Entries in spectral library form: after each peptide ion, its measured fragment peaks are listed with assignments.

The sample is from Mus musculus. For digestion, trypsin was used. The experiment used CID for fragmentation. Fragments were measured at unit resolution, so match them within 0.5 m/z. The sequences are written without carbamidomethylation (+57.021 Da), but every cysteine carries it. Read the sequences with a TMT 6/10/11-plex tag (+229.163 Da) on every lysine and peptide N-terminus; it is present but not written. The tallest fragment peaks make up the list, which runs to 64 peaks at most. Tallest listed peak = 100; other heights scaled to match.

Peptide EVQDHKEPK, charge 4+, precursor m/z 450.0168
230.2 <7>, 237.2 <2>, 248.3 <2>, 255.2 <2>, 303.7 <1>, 313.0 <3>, 359.2 <2>, 360.3 <2>
366.4 <11> (y(5)^3), 376.2 <4> (y(1)), 384.5 <3>, 389.9 <4>, 393.3 <5>, 397.2 <3>, 399.5 <29> (b(6)^3), 404.5 <2>
405.9 <11>, 408.5 <1>, 414.4 <57>, 417.8 <2>, 419.9 <13> (b(5)^2), 423.7 <6>, 425.5 <1>, 427.1 <2>
427.9 <2>, 428.7 <100>, 429.7 <3>, 430.7 <2>, 432.0 <2>, 433.0 <16>, 434.9 <1>, 436.3 <12>
438.4 <2>, 441.0 <10>, 441.7 <42>, 442.3 <53> (b(7)^3), 443.9 <8>, 445.5 <14> (precursor-H2O^4), 458.2 <2>, 472.1 <2>
473.2 <29> (y(2)), 474.5 <9>, 480.3 <21> (y(4)^2 or y(8)^3), 487.1 <2>, 515.2 <2>, 519.7 <2>, 523.4 <1>, 541.1 <1>
542.0 <2>, 547.8 <17>, 584.2 <3> (y(3)-H2O), 585.2 <2> (y(3)-H2O isotope), 586.1 <2> (b(3)), 596.9 <1>, 598.4 <1>, 602.2 <4> (y(3))
603.2 <2> (y(3) isotope), 606.3 <3> (y(6)^2), 628.2 <4>, 662.9 <3> (b(7)^2), 701.1 <9> (b(4)), 702.2 <3> (b(4) isotope), 742.3 <2>, 744.2 <1>
Certainty: 99%

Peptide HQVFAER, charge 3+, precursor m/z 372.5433
120.1 <2>, 170.0 <1>, 175.1 <6> (y(1)), 184.3 <2>, 192.7 <2>, 230.2 <2>, 234.3 <2>, 248.3 <29> (b(2)^2)
261.8 <9> (y(4)^2), 279.9 <1>, 283.9 <34>, 287.8 <3>, 297.8 <41> (b(3)^2), 302.1 <2>, 304.2 <3> (y(2)), 307.7 <2>
308.5 <3>, 311.2 <2> (y(5)^2), 322.4 <4>, 337.5 <3>, 339.1 <1>, 340.1 <1>, 341.2 <2>, 342.1 <2>
343.1 <2>, 345.1 <3>, 346.6 <5>, 351.0 <15>, 351.7 <11>, 352.8 <2>, 355.0 <15>, 355.9 <4>
357.0 <100>, 358.0 <4>, 358.9 <4>, 360.7 <2>, 361.4 <1>, 363.7 <17>, 364.5 <14>, 366.9 <72>
368.2 <14>, 375.2 <4>, 376.2 <3>, 390.8 <2>, 406.9 <3>, 414.5 <2>, 422.7 <1>, 471.3 <5> (b(6)^2)
472.3 <2>, 480.9 <7>, 495.2 <9> (b(2)), 496.2 <2> (b(2) isotope), 522.1 <34> (y(4)), 523.1 <16>, 571.0 <2>, 576.1 <2>
588.2 <1>, 594.1 <4> (b(3)), 595.1 <2> (b(3) isotope), 621.1 <5> (y(5)), 622.3 <2> (y(5) isotope)
Certainty: 95%

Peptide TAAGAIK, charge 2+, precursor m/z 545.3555
230.2 <1>, 331.2 <1>, 359.2 <1>, 376.1 <1> (y(1)), 471.2 <3> (y(2)-H2O), 472.2 <2>, 510.3 <3>, 518.7 <1>
523.8 <100>, 530.0 <2> (b(4)), 530.9 <1>, 533.5 <1>, 536.1 <4> (precursor-H2O^2), 536.8 <37>, 538.2 <1>, 539.3 <2>
600.1 <2>, 601.2 <3> (b(5)), 731.3 <1>, 759.2 <1>, 932.4 <2>, 934.2 <1>, 935.2 <1>
Certainty: 95%

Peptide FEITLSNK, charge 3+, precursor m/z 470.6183
230.1 <2>, 245.5 <4>, 268.6 <5>, 280.6 <5>, 289.2 <16> (y(3)^2), 337.2 <3>, 342.0 <15>, 345.7 <13> (y(4)^2)
360.8 <3>, 371.2 <3>, 376.2 <20> (y(1)), 377.1 <4>, 387.4 <2>, 395.1 <2>, 396.3 <3> (y(5)^2), 399.7 <2>
400.9 <2>, 408.3 <48> (b(5)-H2O^2), 413.8 <3>, 417.3 <34> (b(5)^2), 433.0 <3>, 434.1 <2>, 442.0 <3>, 443.1 <3>
444.8 <3>, 446.5 <2>, 448.4 <8>, 451.5 <7>, 452.3 <3>, 452.9 <3>, 453.9 <10>, 455.6 <4>
456.7 <2>, 458.9 <17>, 460.8 <60> (b(6)^2), 464.6 <100> (precursor-H2O^3), 465.5 <7>, 473.1 <2>, 490.1 <24> (y(2)), 491.1 <5> (y(2) isotope)
500.2 <2>, 501.8 <5>, 504.1 <6>, 508.6 <7>, 509.3 <5>, 517.8 <5>, 536.1 <3>, 560.1 <7>
561.2 <2>, 577.1 <25> (y(3)), 578.2 <5> (y(3) isotope), 612.1 <2>, 613.0 <2>, 615.1 <7>, 615.9 <6>, 619.2 <2> (b(3))
672.0 <6>, 702.0 <5>, 720.2 <14> (b(4)), 721.2 <3> (b(4) isotope), 728.0 <3>, 729.1 <5>, 833.2 <11> (b(5)), 834.2 <3> (b(5) isotope)
Certainty: 85%
Other candidates: YLDVISNK 15%